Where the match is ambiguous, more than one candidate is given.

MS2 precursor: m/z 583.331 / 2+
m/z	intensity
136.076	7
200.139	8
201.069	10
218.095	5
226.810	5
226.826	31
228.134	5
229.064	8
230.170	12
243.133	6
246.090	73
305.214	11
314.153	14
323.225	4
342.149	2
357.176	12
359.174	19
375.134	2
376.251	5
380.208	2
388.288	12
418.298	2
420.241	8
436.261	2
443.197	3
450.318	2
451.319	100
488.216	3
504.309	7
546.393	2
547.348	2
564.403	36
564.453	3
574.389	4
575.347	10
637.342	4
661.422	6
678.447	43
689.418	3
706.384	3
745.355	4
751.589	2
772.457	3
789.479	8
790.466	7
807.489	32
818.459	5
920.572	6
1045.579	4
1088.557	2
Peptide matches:
1) MNIENLK(tmtpro) (confidence 0.50)
2) MNLENLK(tmtpro) (confidence 0.50)
Measured neutral mass: 1164.647 Da
Explained peaks for the leading candidate:
451.319 → y1
246.090 → b2
678.447 → y3
564.403 → y2
807.489 → y4
359.174 → b3
357.176 → NIE internal
305.214 → whole tag
789.479 → y4-18
229.064 → b2-17
200.139 → NI-28 internal
790.466 → y4-17
920.572 → y5
661.422 → y3-17
243.133 → IE internal
228.134 → NI internal
218.095 → a2
488.216 → b4
342.149 → b3-17
546.393 → y2-18

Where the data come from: enzyme=trypsin. Acquisition instrument: Orbitrap Fusion Lumos.